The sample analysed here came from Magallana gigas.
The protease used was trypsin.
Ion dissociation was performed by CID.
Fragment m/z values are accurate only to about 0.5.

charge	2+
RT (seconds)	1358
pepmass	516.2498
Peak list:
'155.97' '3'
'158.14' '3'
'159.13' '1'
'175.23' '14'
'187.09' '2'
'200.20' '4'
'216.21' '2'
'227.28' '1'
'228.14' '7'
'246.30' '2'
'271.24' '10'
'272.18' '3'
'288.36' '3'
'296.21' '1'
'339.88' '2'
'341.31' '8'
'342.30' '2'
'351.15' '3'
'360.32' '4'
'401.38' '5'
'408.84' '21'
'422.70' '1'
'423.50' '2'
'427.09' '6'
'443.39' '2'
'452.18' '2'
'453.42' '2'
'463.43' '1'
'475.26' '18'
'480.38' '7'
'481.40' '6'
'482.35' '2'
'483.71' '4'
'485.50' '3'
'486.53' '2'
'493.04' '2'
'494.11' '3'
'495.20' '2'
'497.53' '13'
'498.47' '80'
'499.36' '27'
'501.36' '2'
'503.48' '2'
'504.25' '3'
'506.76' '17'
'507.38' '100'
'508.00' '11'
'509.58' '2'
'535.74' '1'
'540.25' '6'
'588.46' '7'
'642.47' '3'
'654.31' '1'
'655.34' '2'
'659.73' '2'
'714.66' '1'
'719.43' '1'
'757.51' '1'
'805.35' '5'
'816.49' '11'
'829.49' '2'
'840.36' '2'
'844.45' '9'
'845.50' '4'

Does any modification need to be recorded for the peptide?
No, none.

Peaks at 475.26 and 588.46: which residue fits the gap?
The gap equals 113.20 and corresponds to leucine or isoleucine (L/I), which has a residue mass of 113.08.

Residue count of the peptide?
9 residues in total.

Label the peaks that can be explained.
y1-NH3 = 158.14, y1 = 175.23, b2 = 216.21, y2-H2O = 228.14, y3 = 360.32, y7(2+) = 408.84, y4 = 475.26, precursor-H2O(2+) = 507.38, b5-NH3 = 540.25, y5 = 588.46, y7 = 816.49

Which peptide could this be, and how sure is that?
QSPMLDNAR, probability 99%

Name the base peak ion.
m/z 507.38 represents precursor-H2O(2+), namely the whole peptide after loss of water.

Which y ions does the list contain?
y1, y3, y4, y5 and y7.

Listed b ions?
b2.